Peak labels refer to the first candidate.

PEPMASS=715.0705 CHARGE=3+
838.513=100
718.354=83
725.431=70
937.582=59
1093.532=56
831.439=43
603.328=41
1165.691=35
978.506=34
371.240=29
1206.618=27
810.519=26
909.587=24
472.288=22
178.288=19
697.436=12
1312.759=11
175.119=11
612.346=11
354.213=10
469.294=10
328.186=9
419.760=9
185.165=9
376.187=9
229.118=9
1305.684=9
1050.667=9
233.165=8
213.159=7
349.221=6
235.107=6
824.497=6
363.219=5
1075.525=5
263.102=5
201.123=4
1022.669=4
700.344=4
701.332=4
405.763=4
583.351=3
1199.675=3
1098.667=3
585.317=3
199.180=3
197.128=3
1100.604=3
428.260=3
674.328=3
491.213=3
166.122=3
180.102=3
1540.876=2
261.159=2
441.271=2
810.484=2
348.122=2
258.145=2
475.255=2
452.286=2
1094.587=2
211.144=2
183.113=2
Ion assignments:
m/z 175.12: y1 +R
m/z 371.24: y3 +PV
m/z 472.29: y4 +T
m/z 603.33: y5 +M
m/z 718.35: y6 +D
m/z 831.44: y7 +I
m/z 978.51: y8 +F
m/z 1093.53: y9 +D
m/z 1206.62: y10 +I
m/z 1305.68: y11 +V
m/z 612.35: b6
m/z 725.43: b7 +L
m/z 363.22: b7²⁺
m/z 838.51: b8 +I
m/z 419.76: b8²⁺
m/z 937.58: b9 +V
m/z 469.29: b9²⁺
m/z 1050.67: b10 +I
m/z 1165.69: b11 +D
m/z 583.35: b11²⁺
m/z 1312.76: b12 +F
m/z 1540.88: b14 +ID
m/z 354.21: y3-NH3
m/z 585.32: y5-H2O
m/z 700.34: y6-H2O
m/z 701.33: y6-NH3
m/z 1075.53: y9-H2O
m/z 697.44: a7
m/z 810.52: a8
m/z 909.59: a9
m/z 1022.67: a10
m/z 185.17: internal-IV-CO
m/z 197.13: internal-PV
m/z 201.12: internal-DL-CO
m/z 213.16: internal-IV
m/z 229.12: internal-DL
m/z 233.17: internal-FI-CO
m/z 235.11: internal-DF-CO
m/z 261.16: internal-FI
m/z 263.10: internal-DF
m/z 328.19: internal-VID
m/z 348.12: internal-DMT
m/z 376.19: internal-IDF
m/z 441.27: internal-IVID
m/z 475.26: internal-VIDF
m/z 491.21: internal-DFID
Hits:
1. LRDLGGLIVIDFIDMTPVR (prob. 0.99)
Mods: none; Formula: C97H163N25O27S; Calculated monoisotopic mass: 2142.1871 Da; Error: +1.2 ppm; Intensity explained: 92%; Cleavages seen: 12 of 18; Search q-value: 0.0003; Protein's organism: Escherichia coli

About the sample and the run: This one is from Escherichia coli. Sample conditions: run type: fraction series; strain: K12; material: affinity pull-down eluate from cell lysate; genotype: SPA-tagged yacL; treatment: anti-FLAG pull-down, bait YacL; extract: sulfo-SDA crosslinked tryptic peptides, peptide size exclusion fraction; fraction: SEC fraction 07. Cleaved with trypsin. MS used: Orbitrap Fusion Lumos.